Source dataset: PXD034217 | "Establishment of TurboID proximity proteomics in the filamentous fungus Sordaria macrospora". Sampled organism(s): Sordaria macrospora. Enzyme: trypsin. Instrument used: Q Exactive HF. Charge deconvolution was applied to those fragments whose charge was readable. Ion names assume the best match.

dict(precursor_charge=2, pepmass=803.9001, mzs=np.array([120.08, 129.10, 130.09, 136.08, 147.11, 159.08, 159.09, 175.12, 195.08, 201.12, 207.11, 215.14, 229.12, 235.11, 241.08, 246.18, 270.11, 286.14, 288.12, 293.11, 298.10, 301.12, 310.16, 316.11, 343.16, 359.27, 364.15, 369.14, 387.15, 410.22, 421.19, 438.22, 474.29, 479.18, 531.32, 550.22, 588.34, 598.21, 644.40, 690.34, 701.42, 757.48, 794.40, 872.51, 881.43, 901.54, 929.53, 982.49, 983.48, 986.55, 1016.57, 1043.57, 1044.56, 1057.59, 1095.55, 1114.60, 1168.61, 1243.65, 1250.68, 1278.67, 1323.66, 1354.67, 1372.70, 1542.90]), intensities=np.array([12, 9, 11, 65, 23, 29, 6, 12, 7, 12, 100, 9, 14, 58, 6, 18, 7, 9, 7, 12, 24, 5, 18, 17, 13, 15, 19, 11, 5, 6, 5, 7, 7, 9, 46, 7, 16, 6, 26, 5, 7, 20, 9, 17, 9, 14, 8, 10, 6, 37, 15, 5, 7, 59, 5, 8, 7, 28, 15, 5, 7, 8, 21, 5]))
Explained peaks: 147.11: y(1) +K | 246.18: y(2) +V | 359.27: y(3) +I | 474.29: y(4) +D | 531.32: y(5) +G | 644.40: y(6) +L | 757.48: y(7) +L | 872.51: y(8) +D | 986.55: y(9) +N | 1057.59: y(10) +A | 1243.65: y(11) +E[Carbamidomethyl] | 1372.70: y(12) +E | 235.11: b(2) +AY | 364.15: b(3) +E | 550.22: b(4) +E[Carbamidomethyl] | 129.10: y(1)-H2O | 130.09: y(1)-NH3 | 207.11: a(2) | 201.12: internal DL-CO | 229.12: internal DL | 286.14: internal LGD | 288.12: internal EE[Carbamidomethyl]-CO | 293.11: internal YE | 298.10: internal EE[Carbamidomethyl]-H2O | 301.12: internal AND | 316.11: internal EE[Carbamidomethyl] | 343.16: internal NDL | 369.14: internal EE[Carbamidomethyl]A-H2O | 387.15: internal EE[Carbamidomethyl]A | 479.18: internal YEE[Carbamidomethyl] | 136.08: immonium Y
Match: AYEE[Carbamidomethyl]ANDLLGDIVK
Posterior probability: 90%
Explained intensity: 71%; Bond coverage: 12 of 13; Source protein: Pyruvate carboxylase (SMACR_05967, A0A8S8ZUM7); Organism: Sordaria macrospora; Stretches of unproven order: A1-Y2